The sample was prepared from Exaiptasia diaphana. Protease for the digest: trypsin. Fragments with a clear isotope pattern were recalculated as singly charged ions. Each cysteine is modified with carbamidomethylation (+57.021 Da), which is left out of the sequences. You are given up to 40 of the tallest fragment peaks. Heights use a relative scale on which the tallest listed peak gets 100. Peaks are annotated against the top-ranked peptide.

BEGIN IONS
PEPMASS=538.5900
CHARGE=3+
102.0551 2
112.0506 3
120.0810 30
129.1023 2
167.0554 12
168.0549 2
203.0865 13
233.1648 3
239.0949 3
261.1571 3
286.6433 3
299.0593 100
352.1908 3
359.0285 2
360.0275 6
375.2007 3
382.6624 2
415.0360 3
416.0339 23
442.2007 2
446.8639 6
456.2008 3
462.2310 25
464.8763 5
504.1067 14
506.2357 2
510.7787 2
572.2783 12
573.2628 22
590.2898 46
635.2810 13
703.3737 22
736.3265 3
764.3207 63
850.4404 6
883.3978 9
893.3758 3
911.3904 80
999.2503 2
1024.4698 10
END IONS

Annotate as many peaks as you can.
y2 (261.1571), y3 (375.2007), y4 (462.2310), y5 (590.2898), y6 (703.3737), y6 2+ (352.1908), y7 (850.4404), b4 (506.2357), b5 (635.2810), b6 (764.3207), b6 2+ (382.6624), b7 (911.3904), b7 2+ (456.2008), b8 (1024.4698), y1-H2O (129.1023), y5-H2O (572.2783), y5-NH3 (573.2628), y5-H2O 2+ (286.6433), b7-H2O (893.3758), a6 (736.3265), a7 (883.3978), imm(E) (102.0551), imm(F) (120.0810)

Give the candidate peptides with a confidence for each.
FRSDEEFIQSNNK
Match confidence: high, 99%

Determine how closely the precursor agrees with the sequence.
Calc. m/z 538.5900, error 0.0 ppm.